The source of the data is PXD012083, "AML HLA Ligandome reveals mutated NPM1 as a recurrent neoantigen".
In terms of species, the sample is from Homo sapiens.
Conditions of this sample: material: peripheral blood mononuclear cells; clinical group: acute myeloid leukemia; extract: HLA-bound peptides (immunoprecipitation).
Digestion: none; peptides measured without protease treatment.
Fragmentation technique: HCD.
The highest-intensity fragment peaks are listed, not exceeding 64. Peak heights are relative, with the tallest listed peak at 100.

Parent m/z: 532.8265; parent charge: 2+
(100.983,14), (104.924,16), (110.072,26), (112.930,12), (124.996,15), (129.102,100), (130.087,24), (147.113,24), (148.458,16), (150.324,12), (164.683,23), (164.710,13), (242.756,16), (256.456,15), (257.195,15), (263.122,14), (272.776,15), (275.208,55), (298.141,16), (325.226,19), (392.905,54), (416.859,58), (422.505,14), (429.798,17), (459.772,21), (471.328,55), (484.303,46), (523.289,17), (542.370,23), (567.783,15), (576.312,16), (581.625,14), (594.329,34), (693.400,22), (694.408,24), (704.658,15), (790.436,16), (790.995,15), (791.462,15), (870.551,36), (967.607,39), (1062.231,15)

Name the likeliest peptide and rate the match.
PPAEKAPVKK
Confidence: confident

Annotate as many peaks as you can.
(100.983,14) n/a, (104.924,16) n/a, (110.072,26) n/a, (112.930,12) n/a, (124.996,15) n/a, (129.102,100) y1-H2O, (130.087,24) y1-NH3, (147.113,24) y1, (148.458,16) n/a, (150.324,12) n/a, (164.683,23) n/a, (164.710,13) n/a, (242.756,16) n/a, (256.456,15) n/a, (257.195,15) n/a, (263.122,14) n/a, (272.776,15) n/a, (275.208,55) y2, (298.141,16) int. PAE, (325.226,19) int. PVK, (392.905,54) n/a, (416.859,58) n/a, (422.505,14) n/a, (429.798,17) n/a, (459.772,21) b9^2, (471.328,55) y4, (484.303,46) y9^2, (523.289,17) b5, (542.370,23) y5, (567.783,15) n/a, (576.312,16) b6-H2O, (581.625,14) n/a, (594.329,34) b6, (693.400,22) n/a, (694.408,24) n/a, (704.658,15) n/a, (790.436,16) b8, (790.995,15) n/a, (791.462,15) n/a, (870.551,36) y8, (967.607,39) y9, (1062.231,15) n/a

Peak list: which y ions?
y1, y2, y4, y5, y8 and y9.

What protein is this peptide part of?
Histone H1.2 (H1-2, P16403), residues 13 to 22.